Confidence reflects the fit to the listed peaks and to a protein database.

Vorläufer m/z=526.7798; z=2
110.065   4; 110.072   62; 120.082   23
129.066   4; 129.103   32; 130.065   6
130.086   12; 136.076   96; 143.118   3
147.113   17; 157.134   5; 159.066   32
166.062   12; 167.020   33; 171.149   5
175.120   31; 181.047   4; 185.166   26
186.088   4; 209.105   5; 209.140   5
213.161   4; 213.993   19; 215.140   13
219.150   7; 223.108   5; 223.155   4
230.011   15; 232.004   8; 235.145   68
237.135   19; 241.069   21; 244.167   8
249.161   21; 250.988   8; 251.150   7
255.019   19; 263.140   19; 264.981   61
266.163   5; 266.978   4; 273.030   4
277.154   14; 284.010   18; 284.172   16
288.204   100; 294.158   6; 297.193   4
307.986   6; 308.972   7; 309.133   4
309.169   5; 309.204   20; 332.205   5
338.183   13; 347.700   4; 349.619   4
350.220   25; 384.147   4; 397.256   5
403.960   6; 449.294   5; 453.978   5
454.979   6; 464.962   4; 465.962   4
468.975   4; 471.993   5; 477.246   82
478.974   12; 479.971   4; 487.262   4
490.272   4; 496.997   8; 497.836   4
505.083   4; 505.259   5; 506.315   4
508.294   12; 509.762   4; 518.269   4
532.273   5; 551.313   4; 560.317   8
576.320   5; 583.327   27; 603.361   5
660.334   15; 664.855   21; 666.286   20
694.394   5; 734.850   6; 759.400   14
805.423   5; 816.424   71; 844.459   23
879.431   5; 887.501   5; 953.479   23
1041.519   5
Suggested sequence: VHGVQEDLR
Est. probability: 99%
Molecular formula: C44H73N15O15
Precursor mass error: +3.8 ppm
Intensity explained: 30%
Cleavages seen: 7 of 8
Protein: Exosome complex component RRP42 (EXOSC7, Q15024)
Residues: 15-23
Measured neutral mass: 1051.545 Da
Order not shown by the fragments: E6-D7
Interpreted peaks: y2 = 288.204, y8++ = 477.246, y7 = 816.424, Imm-H = 110.072, y1 = 175.120, y8 = 953.479, b2 = 237.135, y5 = 660.334, y6 = 759.400, b3 = 294.158, a3 = 266.163, y4 = 532.273, a2 = 209.140, prec-NH3++ = 518.269

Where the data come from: Origin (species): Homo sapiens. Fragmented using HCD.